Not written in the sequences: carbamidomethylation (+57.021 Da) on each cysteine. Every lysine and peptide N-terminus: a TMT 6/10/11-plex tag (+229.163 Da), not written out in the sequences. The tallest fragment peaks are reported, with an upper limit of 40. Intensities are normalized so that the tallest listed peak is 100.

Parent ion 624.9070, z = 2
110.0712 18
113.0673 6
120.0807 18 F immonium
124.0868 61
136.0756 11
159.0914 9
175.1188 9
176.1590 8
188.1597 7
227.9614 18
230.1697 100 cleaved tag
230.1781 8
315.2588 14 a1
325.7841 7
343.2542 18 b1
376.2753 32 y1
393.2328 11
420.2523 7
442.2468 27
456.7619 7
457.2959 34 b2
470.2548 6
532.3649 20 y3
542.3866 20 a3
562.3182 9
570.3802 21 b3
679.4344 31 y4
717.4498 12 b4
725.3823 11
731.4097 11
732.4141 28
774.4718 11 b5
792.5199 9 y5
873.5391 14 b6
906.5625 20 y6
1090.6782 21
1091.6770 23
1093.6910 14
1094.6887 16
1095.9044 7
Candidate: INIFGVK [highly likely, 95%]
Modified residues: only the fixed ones
Elemental formula: C54[13C]8H103N11[15N]2O13
Precursor error: -1.0 ppm
Bonds covered: 6 of 6
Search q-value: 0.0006
Order taken from the database: none

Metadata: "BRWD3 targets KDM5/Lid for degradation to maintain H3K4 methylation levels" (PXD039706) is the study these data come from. This sample is of Drosophila melanogaster origin. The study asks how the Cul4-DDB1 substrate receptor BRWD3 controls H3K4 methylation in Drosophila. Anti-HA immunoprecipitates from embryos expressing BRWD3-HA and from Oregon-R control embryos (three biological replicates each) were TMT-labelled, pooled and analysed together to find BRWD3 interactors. 18-24 h embryos lysed in NP40 buffer; anti-HA magnetic bead IP; methanol/chloroform precipitation, trypsin digestion, TMT10plex labelling, pooled; MudPIT (C18/SCX) nanoLC-MS/MS with data-dependent HCD on Orbitrap. Sample details: material: embryos; time: 18-24 h after egg laying; extract: anti-HA immunoprecipitation; mixed conditions: BRWD3-HA IP and Oregon-R control IP, 3 replicates each. Protease used: trypsin. Which instrument and fragmentation? Orbitrap Fusion and HCD.